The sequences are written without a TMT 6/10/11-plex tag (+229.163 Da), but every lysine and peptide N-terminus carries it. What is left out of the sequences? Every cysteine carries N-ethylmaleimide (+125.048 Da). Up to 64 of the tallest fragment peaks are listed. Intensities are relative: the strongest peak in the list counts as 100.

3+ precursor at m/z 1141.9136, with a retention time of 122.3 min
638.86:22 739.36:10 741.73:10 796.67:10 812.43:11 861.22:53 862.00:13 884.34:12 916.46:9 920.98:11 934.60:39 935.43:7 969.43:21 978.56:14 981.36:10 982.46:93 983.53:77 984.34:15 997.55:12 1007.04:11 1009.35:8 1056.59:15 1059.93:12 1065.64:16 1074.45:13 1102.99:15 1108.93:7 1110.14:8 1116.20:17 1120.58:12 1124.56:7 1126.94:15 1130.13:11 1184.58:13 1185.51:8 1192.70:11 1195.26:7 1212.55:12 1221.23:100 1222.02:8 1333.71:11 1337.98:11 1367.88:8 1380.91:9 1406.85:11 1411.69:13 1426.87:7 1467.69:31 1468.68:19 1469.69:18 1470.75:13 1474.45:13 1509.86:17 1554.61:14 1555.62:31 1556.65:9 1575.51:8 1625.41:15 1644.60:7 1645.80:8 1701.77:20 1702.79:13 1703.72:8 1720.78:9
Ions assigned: y5 = 638.86, y17^2 = 1009.35, y18^2 = 1065.64, y19^2 = 1116.20, b14 = 1720.78, b14^2 = 861.22, b15^2 = 934.60, b24^2 = 1474.45, b25^2 = 1509.86, b26^2 = 1575.51, b27^2 = 1625.41, y10 or y21^2 = 1221.23
Sequence: THTQDAVPLTLGQEFS[Formyl]GYVQQVQYAMVR, low
Precursor neutral mass: 3422.719 Da

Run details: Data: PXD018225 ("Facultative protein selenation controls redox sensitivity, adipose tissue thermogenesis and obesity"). Derived from Mus musculus. Tissue homogenized with TCEP and iodoacetamide or NEM alkylation, LysC/trypsin digestion, C18 SPE; nanoLC C18 180 min gradient, data-dependent MS/MS on Orbitrap (Fusion/Velos), some experiments with TMT SPS-MS3 quantitation. Protease for the digest: trypsin. How were the spectra acquired? On LTQ Orbitrap Velos, using CID. Fragment masses are of low resolution, good to about 0.5 m/z.